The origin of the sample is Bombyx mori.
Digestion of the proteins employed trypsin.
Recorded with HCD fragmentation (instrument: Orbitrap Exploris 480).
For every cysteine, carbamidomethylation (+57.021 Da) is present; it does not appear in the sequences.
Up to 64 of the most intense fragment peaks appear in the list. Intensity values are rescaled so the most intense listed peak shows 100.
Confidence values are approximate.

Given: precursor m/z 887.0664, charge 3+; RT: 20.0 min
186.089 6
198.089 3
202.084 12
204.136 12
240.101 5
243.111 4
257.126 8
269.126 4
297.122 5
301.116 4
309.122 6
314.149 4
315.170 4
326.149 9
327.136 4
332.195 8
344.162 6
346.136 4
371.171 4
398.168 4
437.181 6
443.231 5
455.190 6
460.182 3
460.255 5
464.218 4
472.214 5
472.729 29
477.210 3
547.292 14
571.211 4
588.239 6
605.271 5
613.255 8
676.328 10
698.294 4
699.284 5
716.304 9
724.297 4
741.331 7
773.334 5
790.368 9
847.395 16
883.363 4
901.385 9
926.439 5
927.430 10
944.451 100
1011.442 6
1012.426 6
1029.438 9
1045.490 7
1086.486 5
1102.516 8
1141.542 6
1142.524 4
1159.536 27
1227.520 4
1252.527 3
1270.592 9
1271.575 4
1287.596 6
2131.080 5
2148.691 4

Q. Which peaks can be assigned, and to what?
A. 944.45: y9 | 472.73: y9(2+) | 1159.54: y12 | 847.40: y8 | 547.29: y5 | 204.14: y2 | 202.08: b2 | 927.43: y9-NH3 | 676.33: y6 | 716.30: b8 | 1029.44: b11 | 790.37: y7 | 901.39: b10 | 1270.59: y13-NH3 | 1102.52: y11 | 332.20: y3 | 257.13: internal QQ | 1045.49: y10 | 1141.54: y12-H2O | 588.24: b7 | 1012.43: b11-NH3 | 1287.60: y13 | 186.09: internal GQ | 1011.44: b11-H2O | 460.26: y4 | 926.44: y9-H2O | 443.23: y4-NH3 | 773.33: y7-NH3 | 699.28: b8-NH3 | 243.11: internal GGQ | 883.36: b10-H2O | 1142.52: y12-NH3 | 571.21: b7-NH3 | 269.13: internal PGN | 398.17: internal PGNE | 371.17: internal GGQQ | 464.22: y9-NH3(2+) | 301.12: internal GNE | 315.17: y3-NH3 | 698.29: b8-H2O | 1227.52: b14-NH3 | 346.14: b4 | 314.15: internal GQQ | 460.18: b6

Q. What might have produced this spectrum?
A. NSGSGGQQGQQGGTQQGGTPGNESQQGK, confident

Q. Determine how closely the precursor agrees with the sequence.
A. Theoretical m/z 887.0611; mass error +6.0 ppm.

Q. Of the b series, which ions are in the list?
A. b2, b4, b6, b7, b8, b10 and b11.

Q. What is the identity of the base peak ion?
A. m/z 944.451 is y9: the last 9 residues (PGNESQQGK), charge 1+.